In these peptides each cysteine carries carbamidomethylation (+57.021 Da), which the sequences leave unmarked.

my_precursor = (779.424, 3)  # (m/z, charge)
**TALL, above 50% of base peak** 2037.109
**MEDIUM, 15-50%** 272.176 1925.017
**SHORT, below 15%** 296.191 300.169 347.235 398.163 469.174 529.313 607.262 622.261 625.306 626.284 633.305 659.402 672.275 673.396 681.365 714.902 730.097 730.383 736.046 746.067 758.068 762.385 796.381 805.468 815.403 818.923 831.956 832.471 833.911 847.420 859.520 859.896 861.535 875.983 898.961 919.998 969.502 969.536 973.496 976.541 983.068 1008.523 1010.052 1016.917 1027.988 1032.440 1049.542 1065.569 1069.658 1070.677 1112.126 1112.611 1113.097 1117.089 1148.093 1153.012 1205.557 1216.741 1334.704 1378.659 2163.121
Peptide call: LWLSSSPHPDFPISILQASIK
Conf.: 90%
Chemical formula: C110H170N26O30 | Matched intensity: 43% | Bonds covered: 8 of 20 | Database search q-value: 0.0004 | Observed mass: 2335.250 Da | Order taken from the database: L1-W2, L3-S6, P7-H8, P9-D10, P12-I13, S14-I15, L16-A18, S19-K21
Annotation: 347.235 y(3) | 659.402 y(6) | 859.520 y(8) | 1069.658 y(10) | 1216.741 y(11) | 714.902 y(13)++ | 831.956 y(15)++ | 2037.109 y(19) | 300.169 b(2) | 1010.052 y(19)-H2O++ | 625.306 b(11)-H2O++ | 730.383 b(13)-H2O++ | 272.176 a(2)

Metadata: This one is from Mus musculus. Digested with trypsin. The experiment used timsTOF Pro as its mass spectrometer. Processing: isotope clusters collapsed and converted to charge 1; other peaks left as measured.